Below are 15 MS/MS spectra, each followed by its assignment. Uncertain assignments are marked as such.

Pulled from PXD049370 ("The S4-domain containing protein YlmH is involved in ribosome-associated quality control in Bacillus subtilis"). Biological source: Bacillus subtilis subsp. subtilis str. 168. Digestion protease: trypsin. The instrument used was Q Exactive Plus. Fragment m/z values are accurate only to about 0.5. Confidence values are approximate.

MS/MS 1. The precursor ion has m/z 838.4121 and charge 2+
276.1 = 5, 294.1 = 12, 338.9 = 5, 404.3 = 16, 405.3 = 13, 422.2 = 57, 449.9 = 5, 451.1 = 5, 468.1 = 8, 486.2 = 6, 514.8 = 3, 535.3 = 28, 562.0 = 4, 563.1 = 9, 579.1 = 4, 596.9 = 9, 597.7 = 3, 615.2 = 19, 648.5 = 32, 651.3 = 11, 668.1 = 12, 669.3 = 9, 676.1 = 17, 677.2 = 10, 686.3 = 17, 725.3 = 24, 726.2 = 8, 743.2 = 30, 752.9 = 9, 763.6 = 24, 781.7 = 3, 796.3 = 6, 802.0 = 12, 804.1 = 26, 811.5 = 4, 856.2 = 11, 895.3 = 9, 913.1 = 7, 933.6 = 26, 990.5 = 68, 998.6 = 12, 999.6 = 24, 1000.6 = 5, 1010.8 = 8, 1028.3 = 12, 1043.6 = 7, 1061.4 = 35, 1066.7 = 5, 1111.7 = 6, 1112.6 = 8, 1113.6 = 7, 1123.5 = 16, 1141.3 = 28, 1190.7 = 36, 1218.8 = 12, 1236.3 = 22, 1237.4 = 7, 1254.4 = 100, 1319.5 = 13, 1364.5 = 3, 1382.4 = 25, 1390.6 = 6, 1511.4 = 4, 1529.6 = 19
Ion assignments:
294.1,y2
422.2,y3
535.3,y4
648.5,y5
763.6,y6
933.6,y8
990.5,y9
1061.4,y10
1190.7,y11
1319.5,y12
1390.6,y13
752.9,y14^2
486.2,b4
615.2,b5
686.3,b6
743.2,b7
856.2,b8
913.1,b9
1028.3,b10
1141.3,b11
1254.4,b12
1382.4,b13
1529.6,b14
276.1,y2-H2O
404.3,y3-H2O
1043.6,y10-H2O
338.9,b3-H2O
468.1,b4-H2O
668.1,b6-H2O
725.3,b7-H2O
895.3,b9-H2O
1123.5,b11-H2O
1364.5,b13-H2O
Proposed peptide: [Acetyl]-ENAEEAGLGDLIQFK
Confidence: probable, 85%
Intensity explained: 72%
Taxon: Bacillus subtilis

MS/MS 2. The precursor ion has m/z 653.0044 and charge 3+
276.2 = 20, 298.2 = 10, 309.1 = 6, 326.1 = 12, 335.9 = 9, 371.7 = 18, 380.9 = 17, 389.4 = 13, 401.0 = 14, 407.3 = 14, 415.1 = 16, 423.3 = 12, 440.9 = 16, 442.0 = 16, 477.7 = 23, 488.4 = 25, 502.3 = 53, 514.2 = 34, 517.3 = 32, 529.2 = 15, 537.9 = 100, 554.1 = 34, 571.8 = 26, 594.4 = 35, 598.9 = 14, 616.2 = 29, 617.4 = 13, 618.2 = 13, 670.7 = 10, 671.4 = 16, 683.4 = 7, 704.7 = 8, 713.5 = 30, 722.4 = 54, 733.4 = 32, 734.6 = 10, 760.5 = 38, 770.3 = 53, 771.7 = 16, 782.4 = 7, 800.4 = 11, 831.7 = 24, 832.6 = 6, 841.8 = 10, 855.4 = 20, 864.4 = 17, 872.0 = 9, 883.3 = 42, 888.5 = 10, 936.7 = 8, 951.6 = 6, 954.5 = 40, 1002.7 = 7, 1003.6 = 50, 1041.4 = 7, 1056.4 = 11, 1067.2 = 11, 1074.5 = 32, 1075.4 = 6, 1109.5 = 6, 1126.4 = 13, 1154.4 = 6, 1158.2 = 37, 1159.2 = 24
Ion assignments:
276.2,y2
389.4,y3
517.3,y4
760.5,y6
380.9,y6^2
831.7,y7
888.5,y8
1003.6,y9
502.3,y9^2
1074.5,y10
537.9,y10^2
594.4,y11^2
722.4,y13^2
872.0,y16^2
415.1,b4
514.2,b5
770.3,b7
954.5,b9
477.7,b9^2
1126.4,b11
841.8,b16^2
713.5,y13-H2O^2
326.1,b3-H2O
1109.5,b11-NH3
855.4,a8
883.3,b17-H2O^2 or b8
1075.4,y10 isotope
Proposed peptide: ITEAVQQIAN[Deamidated]GAQDQITR
Confidence: confident, 98%
Intensity explained: 59%
Taxon: Bacillus subtilis

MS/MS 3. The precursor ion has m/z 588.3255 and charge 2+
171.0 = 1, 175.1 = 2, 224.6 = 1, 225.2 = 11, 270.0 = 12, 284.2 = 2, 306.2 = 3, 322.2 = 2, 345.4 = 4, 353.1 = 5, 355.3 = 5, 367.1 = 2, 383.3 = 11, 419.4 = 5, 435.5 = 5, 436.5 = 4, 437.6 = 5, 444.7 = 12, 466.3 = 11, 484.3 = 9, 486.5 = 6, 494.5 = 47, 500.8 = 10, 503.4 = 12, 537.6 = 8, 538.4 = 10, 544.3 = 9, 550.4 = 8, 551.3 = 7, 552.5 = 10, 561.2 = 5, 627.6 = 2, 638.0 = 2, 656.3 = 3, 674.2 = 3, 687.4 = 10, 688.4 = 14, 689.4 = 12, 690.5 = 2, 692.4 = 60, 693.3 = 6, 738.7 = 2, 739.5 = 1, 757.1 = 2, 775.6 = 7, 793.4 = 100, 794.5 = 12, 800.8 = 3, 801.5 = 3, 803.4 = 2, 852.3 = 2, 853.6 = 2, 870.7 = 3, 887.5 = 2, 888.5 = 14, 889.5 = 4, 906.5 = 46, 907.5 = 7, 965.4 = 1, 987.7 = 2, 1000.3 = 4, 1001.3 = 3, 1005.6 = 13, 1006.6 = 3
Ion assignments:
175.1,y1
306.2,y2
692.4,y6
793.4,y7
906.5,y8
1005.6,y9
503.4,y9^2
383.3,b4
484.3,b5
656.3,b7
674.2,y6-H2O
888.5,y8-H2O
444.7,y8-H2O^2
494.5,y9-H2O^2
466.3,b5-H2O
355.3,a4
693.3,y6 isotope
794.5,y7 isotope
907.5,y8 isotope
1006.6,y9 isotope
Proposed peptide: VAVLTN[Deamidated]GTLMR
Confidence: probable, 90%
Intensity explained: 63%
Taxon: Bacillus subtilis

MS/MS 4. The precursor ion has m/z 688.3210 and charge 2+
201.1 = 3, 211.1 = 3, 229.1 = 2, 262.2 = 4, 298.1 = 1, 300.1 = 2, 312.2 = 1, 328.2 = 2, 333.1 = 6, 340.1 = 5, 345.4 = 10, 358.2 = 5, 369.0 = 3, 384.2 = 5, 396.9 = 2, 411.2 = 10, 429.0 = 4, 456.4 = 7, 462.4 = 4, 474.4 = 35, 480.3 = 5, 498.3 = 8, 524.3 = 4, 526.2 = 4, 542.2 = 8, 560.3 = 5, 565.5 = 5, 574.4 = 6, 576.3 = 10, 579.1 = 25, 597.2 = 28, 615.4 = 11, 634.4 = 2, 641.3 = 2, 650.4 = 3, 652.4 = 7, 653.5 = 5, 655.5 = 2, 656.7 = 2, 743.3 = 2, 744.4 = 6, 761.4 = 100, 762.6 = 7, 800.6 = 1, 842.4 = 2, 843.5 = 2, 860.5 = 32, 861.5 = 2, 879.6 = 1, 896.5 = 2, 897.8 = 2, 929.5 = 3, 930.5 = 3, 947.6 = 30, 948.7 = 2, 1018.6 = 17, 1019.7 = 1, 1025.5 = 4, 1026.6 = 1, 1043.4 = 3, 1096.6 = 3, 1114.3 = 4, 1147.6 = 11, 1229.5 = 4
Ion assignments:
262.2,y2
333.1,y3
462.4,y4
576.3,y5
761.4,y7
860.5,y8
947.6,y9
474.4,y9^2
1018.6,y10
1147.6,y11
574.4,y11^2
229.1,b2
358.2,b3
615.4,b6
1043.4,b10
1229.5,b12
744.4,y7-NH3
843.5,y8-NH3
929.5,y9-H2O
930.5,y9-NH3
211.1,b2-H2O
411.2,b4-H2O
498.3,b5-H2O
896.5,b9-H2O
1025.5,b10-H2O
1096.6,b11-H2O
762.6,y7 isotope
861.5,y8 isotope
948.7,y9 isotope
1019.7,y10 isotope
Proposed peptide: Q[Deamidated]VEASVANNEADK
Confidence: confident, 99%
Intensity explained: 67%
Taxon: Bacillus subtilis

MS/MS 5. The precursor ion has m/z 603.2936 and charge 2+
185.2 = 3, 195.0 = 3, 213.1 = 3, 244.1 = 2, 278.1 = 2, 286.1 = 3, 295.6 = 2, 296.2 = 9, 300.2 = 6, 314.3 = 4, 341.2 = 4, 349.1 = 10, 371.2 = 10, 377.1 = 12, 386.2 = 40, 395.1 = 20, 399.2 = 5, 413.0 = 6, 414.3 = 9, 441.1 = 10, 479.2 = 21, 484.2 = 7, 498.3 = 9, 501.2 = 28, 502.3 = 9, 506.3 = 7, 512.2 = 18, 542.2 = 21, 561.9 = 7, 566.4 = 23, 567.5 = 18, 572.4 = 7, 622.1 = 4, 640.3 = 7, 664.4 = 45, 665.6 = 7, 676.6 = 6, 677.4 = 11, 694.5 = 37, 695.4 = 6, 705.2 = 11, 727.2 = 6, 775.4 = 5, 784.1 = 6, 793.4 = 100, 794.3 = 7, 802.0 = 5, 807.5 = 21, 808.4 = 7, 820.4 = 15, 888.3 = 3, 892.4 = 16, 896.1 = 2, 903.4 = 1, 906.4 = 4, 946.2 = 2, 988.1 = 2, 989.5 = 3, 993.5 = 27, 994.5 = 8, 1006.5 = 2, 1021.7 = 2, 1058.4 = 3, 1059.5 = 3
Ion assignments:
386.2,y3
501.2,y4
664.4,y5
793.4,y6
892.4,y7
993.5,y8
213.1,b2
314.3,b3
542.2,b5
705.2,b6
820.4,b7
484.2,y4-NH3
775.4,y6-H2O
195.0,b2-H2O
296.2,b3-H2O
395.1,b4-H2O
185.2,a2
286.1,a3
502.3,y4 isotope
794.3,y6 isotope
994.5,y8 isotope
Proposed peptide: [Acetyl]-VATVEYDPNR
Confidence: probable, 85%
Intensity explained: 53%
Taxon: Bacillus subtilis

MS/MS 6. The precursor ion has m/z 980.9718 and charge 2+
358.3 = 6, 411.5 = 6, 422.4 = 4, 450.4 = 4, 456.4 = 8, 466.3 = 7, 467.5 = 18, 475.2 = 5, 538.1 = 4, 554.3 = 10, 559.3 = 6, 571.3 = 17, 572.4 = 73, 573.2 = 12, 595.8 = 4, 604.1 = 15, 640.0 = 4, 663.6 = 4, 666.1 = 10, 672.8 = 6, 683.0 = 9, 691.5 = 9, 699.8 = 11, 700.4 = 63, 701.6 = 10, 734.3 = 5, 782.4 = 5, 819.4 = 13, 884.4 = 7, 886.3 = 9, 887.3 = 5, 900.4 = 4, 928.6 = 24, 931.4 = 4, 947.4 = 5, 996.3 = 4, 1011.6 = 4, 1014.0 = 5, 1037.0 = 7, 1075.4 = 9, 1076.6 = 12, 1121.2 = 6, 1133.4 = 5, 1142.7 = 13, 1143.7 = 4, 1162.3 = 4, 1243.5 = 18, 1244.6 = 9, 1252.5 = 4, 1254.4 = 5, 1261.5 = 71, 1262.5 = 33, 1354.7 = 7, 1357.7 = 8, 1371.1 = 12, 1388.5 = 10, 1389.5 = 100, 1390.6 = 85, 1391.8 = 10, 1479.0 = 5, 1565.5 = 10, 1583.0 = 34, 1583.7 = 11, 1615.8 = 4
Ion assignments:
475.2,y4
572.4,y5
700.4,y6
886.3,y8
1142.7,y10
1357.7,y12
1583.0,y14
604.1,b5
691.5,b6
819.4,b7
947.4,b8
1075.4,b9
1261.5,b11
1389.5,b12
554.3,y5-H2O
782.4,y7-NH3
1243.5,b11-H2O
573.2,y5 isotope
887.3,y8 isotope
1143.7,y10 isotope
1262.5,b11 isotope
1390.6,b12 isotope
Proposed peptide: SYQPQSQQQSVQPQLQS
Confidence: confident, 99%
Intensity explained: 66%
Taxon: Bacillus subtilis

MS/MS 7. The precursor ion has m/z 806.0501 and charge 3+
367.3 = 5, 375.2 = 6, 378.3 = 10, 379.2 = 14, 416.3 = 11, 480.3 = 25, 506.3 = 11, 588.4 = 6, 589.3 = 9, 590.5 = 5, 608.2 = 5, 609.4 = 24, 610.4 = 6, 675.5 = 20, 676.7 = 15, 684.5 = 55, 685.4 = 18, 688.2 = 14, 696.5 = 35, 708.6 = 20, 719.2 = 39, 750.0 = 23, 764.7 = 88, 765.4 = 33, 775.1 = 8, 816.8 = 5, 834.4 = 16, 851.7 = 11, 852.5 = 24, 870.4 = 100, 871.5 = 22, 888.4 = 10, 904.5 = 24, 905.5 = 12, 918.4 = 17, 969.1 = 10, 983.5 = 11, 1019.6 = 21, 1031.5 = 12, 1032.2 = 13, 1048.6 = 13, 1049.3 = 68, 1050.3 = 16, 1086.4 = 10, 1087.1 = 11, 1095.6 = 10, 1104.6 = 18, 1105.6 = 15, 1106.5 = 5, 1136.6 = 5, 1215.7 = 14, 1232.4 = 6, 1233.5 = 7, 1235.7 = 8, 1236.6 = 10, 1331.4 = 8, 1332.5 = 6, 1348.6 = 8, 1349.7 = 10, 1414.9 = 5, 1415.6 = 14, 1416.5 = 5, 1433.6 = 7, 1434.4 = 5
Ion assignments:
379.2,y3
480.3,y4
609.4,y5
696.5,y6
870.4,y8
983.5,y9
684.5,y13^2
750.0,y14^2
1095.6,y20^2
918.4,b8
1049.3,b9
1433.6,b13
904.5,b17^2
969.1,b18^2
1019.6,b19^2
675.5,y13-H2O^2
708.6,b13-H2O^2
610.4,y5 isotope
871.5,y8 isotope
1050.3,b9 isotope
1434.4,b13 isotope
Proposed peptide: ILYANTQ[Deamidated]LMPDATISSSETGM[Oxidation]R
Confidence: possible, 60%
Alternative assignments: ILYAN[Deamidated]TQLMPDATISSSETGM[Oxidation]R (unlikely, 35%)
Taxon: Bacillus subtilis

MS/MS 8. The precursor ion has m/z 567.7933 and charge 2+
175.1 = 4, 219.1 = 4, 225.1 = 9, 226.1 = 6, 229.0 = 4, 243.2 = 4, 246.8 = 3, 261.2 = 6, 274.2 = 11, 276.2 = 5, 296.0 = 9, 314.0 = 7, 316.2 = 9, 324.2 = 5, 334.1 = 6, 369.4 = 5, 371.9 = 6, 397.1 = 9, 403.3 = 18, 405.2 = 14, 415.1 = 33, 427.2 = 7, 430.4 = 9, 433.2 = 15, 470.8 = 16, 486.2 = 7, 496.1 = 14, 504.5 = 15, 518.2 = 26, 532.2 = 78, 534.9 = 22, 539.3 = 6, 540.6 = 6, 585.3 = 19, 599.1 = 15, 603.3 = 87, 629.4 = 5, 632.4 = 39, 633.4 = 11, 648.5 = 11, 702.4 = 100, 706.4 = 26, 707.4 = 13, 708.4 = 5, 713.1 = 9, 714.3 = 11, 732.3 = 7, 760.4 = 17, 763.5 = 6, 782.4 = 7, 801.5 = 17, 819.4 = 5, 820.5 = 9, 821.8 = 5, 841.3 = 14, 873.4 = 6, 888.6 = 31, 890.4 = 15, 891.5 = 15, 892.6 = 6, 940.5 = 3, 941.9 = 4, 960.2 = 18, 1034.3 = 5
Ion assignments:
175.1,y1
274.2,y2
403.3,y3
603.3,y5
702.4,y6
801.5,y7
888.6,y8
518.2,y9^2
334.1,b3
433.2,b4
732.3,b7
229.0,b2-H2O
316.2,b3-H2O
415.1,b4-H2O
714.3,b7-H2O
219.1,a2
405.2,a4
532.2,y4 or b5
585.3,b6-H2O or y5-H2O
Proposed peptide: [Acetyl]-GFSVVAEEVR
Confidence: likely, 80%

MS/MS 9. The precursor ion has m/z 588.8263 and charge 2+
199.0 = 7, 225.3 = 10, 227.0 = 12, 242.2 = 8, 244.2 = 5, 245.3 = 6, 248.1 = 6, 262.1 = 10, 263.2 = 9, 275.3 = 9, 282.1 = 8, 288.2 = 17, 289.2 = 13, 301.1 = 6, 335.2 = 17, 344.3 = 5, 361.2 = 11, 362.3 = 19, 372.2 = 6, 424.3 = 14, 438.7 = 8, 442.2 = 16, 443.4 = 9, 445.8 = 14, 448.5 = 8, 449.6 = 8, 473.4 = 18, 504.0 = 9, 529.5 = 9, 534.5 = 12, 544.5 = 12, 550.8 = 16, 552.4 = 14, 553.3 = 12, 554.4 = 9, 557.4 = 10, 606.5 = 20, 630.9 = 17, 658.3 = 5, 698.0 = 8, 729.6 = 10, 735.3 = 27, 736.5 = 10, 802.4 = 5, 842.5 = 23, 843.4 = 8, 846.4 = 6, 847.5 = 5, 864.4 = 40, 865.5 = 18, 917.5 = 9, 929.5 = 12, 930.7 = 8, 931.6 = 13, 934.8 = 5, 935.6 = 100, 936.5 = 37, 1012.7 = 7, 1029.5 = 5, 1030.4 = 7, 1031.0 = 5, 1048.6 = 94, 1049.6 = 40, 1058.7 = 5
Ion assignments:
248.1,y2
335.2,y3
448.5,y4
606.5,y6
735.3,y7
864.4,y8
935.6,y9
1048.6,y10
242.2,b2
442.2,b4
658.3,b6
729.6,b7
842.5,b8
929.5,b9
846.4,y8-H2O
917.5,y9-H2O
225.3,b2-NH3
424.3,b4-H2O
1012.7,b10-H2O
736.5,y7 isotope
843.4,b8 isotope
865.5,y8 isotope
930.7,b9 isotope
936.5,y9 isotope
1049.6,y10 isotope
Proposed peptide: KLAEQ[Deamidated]SALSTK
Confidence: confident, 99%
Intensity explained: 59%
Taxon: Bacillus subtilis

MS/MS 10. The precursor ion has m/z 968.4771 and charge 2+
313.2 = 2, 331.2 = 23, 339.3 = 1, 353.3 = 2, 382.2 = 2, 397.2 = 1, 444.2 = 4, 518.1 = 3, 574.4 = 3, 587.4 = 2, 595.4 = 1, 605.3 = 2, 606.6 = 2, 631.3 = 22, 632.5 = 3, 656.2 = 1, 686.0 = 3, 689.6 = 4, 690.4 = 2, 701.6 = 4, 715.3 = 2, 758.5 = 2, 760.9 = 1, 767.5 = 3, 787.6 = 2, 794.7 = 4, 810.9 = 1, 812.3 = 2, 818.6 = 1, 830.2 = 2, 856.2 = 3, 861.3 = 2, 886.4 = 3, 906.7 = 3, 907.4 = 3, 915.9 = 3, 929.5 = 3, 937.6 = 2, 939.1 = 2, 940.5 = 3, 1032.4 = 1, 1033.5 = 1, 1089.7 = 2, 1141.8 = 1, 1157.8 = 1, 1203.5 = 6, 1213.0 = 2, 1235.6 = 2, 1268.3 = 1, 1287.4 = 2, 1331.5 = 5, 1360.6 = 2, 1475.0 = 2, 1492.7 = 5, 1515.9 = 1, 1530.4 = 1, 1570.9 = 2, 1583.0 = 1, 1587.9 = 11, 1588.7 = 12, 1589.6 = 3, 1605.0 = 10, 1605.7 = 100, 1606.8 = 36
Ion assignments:
331.2,y3
444.2,y4
701.6,y6
1203.5,y11
1331.5,y12
1235.6,b12
1492.7,b14
1605.7,b15
886.4,b9-H2O
1587.9,b15-H2O
1588.7,b15-NH3
1589.6,b15-NH3 isotope
1606.8,b15 isotope
Proposed peptide: VYGTALQNGAPYQEIPQS
Confidence: probable, 90%
Intensity explained: 62%
Taxon: Bacillus subtilis

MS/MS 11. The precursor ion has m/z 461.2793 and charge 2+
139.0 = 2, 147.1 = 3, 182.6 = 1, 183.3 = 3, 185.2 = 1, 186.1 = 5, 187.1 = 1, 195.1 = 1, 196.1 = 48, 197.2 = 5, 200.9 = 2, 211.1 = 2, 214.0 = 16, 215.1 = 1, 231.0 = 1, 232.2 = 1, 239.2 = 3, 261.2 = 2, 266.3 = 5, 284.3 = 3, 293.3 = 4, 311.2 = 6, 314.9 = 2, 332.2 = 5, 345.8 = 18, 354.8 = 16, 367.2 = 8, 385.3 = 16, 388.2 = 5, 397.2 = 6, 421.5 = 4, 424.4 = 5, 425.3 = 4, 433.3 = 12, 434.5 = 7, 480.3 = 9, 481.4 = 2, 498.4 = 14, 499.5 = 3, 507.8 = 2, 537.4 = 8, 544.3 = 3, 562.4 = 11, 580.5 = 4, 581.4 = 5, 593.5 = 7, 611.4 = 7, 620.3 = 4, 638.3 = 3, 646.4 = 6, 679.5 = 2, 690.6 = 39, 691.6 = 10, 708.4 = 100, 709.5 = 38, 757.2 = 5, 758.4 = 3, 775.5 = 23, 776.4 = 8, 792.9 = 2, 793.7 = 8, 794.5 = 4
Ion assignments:
147.1,y1
284.3,y2
385.3,y3
498.4,y4
611.4,y5
708.4,y6
354.8,y6^2
214.0,b2
311.2,b3
537.4,b5
638.3,b6
775.5,b7
266.3,y2-H2O
367.2,y3-H2O
480.3,y4-H2O
345.8,y6-H2O^2
196.1,b2-H2O
293.3,b3-H2O
620.3,b6-H2O
186.1,a2
481.4,y4-H2O isotope
499.5,y4 isotope
709.5,y6 isotope
776.4,b7 isotope
Proposed peptide: [Formyl]-GKPIITHK
Confidence: probable, 90%
Intensity explained: 66%
Taxon: Bacillus subtilis

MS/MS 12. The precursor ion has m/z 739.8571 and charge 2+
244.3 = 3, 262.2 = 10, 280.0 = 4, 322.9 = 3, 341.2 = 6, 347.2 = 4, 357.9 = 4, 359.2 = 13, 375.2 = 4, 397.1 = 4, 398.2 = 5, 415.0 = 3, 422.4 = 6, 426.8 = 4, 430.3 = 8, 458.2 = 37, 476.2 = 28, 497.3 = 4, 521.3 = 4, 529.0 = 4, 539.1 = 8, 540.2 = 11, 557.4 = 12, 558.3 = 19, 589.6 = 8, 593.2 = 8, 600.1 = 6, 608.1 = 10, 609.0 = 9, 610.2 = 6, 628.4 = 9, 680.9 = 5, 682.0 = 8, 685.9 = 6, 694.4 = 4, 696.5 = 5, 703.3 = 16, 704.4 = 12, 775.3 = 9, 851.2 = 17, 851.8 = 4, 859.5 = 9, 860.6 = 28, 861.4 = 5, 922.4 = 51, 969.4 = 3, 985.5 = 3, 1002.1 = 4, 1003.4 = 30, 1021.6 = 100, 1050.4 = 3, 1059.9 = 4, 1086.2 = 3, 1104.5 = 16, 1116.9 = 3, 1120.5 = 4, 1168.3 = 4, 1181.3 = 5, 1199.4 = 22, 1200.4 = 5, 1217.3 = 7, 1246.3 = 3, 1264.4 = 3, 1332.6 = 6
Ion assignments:
262.2,y2
375.2,y3
476.2,y4
851.2,y7
922.4,y8
1021.6,y9
359.2,b4
458.2,b5
557.4,b6
628.4,b7
775.3,b8
1003.4,b10
1104.5,b11
1332.6,b13
341.2,b4-H2O
539.1,b6-H2O
540.2,b6-NH3
985.5,b10-H2O
1199.4,b12-H2O
430.3,a5
589.6,y5 or y11^2
1200.4,b12-H2O isotope
Proposed peptide: [Acetyl]-DGSGVVAM[Oxidation]DITIDK
Confidence: probable, 85%
Intensity explained: 61%
Taxon: Bacillus subtilis

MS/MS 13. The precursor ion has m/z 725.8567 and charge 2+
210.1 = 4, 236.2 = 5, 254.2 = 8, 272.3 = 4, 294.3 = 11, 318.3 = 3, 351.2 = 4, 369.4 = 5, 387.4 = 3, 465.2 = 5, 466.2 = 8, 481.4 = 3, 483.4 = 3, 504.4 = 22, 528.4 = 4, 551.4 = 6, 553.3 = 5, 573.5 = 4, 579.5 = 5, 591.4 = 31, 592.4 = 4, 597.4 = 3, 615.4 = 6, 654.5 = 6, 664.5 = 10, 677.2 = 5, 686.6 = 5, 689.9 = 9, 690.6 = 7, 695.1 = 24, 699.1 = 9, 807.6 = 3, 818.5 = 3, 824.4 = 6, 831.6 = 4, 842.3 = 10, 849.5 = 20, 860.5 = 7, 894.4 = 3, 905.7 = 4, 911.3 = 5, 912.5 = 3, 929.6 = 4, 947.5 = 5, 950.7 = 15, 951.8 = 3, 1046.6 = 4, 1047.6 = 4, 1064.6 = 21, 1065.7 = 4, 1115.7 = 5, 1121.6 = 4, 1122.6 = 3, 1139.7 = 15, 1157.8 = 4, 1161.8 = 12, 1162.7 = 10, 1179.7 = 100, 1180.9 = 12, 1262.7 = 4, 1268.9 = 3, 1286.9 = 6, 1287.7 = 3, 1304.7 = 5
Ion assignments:
294.3,y2
504.4,y4
591.4,y5
849.5,y7
950.7,y8
1064.6,y9
1179.7,y10
654.5,y11^2
272.3,b2
860.5,b7
947.5,b8
1157.8,b10
1304.7,b11
831.6,y7-H2O
1046.6,y9-H2O
254.2,b2-H2O
369.4,b3-H2O
483.4,b4-H2O
929.6,b8-H2O
1139.7,b10-H2O
592.4,y5 isotope
951.8,y8 isotope
1065.7,y9 isotope
1180.9,y10 isotope
Proposed peptide: [Acetyl]-TKDNTEESPIFK
Confidence: probable, 85%
Intensity explained: 59%
Taxon: Bacillus subtilis

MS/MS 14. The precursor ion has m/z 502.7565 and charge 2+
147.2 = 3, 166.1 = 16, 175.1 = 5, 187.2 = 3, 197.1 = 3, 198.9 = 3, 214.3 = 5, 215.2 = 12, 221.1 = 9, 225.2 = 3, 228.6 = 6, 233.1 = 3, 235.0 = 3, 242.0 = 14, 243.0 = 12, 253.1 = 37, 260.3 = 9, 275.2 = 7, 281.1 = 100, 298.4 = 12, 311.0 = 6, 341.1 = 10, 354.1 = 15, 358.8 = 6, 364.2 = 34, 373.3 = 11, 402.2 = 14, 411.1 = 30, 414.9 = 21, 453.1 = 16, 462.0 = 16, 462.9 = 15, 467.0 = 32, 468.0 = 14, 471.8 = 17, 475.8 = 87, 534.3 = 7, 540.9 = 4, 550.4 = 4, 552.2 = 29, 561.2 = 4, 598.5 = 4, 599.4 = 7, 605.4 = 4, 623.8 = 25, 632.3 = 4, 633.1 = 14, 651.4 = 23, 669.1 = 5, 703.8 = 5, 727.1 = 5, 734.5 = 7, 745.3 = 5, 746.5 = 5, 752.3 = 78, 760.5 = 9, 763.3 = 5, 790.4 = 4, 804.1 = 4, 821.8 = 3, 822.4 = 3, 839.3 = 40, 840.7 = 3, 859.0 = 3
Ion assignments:
166.1,y1
253.1,y2
354.1,y3
552.2,y5
763.3,y7
242.0,b2
453.1,b4
550.4,b5
651.4,b6
752.3,b7
839.3,b8
235.0,y2-H2O
534.3,y5-H2O
745.3,y7-H2O
225.2,b2-NH3
822.4,b8-NH3
311.0,a3
Proposed peptide: QIPNPTTSF
Confidence: confident, 99%
Intensity explained: 33%
Taxon: Bacillus subtilis

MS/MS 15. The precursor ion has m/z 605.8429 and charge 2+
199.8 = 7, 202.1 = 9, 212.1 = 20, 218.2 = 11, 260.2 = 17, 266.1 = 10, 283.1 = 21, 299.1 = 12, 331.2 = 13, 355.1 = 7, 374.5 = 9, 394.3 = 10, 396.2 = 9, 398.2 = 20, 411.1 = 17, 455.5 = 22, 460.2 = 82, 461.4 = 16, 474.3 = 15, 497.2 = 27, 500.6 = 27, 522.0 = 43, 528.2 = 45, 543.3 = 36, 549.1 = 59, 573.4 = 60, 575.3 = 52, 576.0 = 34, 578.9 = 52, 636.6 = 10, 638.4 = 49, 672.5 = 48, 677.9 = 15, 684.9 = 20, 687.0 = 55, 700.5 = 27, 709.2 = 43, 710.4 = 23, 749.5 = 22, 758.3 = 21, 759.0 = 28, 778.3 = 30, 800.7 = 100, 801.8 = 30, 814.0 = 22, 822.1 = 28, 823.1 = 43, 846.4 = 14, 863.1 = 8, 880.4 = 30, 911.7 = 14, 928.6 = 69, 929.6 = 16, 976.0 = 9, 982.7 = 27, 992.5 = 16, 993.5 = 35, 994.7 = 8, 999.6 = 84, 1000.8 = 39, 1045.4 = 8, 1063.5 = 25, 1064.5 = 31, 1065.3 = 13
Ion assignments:
218.2,y2
331.2,y3
460.2,y4
573.4,y5
672.5,y6
800.7,y7
928.6,y8
999.6,y9
500.6,y9^2
212.1,b2
283.1,b3
411.1,b4
638.4,b6
880.4,b8
993.5,b9
1064.5,b10
266.1,b3-NH3
394.3,b4-NH3
461.4,y4 isotope
801.8,y7 isotope
929.6,y8 isotope
994.7,b9 isotope
1065.3,b10 isotope
Proposed peptide: [Delta:H(2)C(2)]-GQAQQVIELAK
Confidence: likely, 75%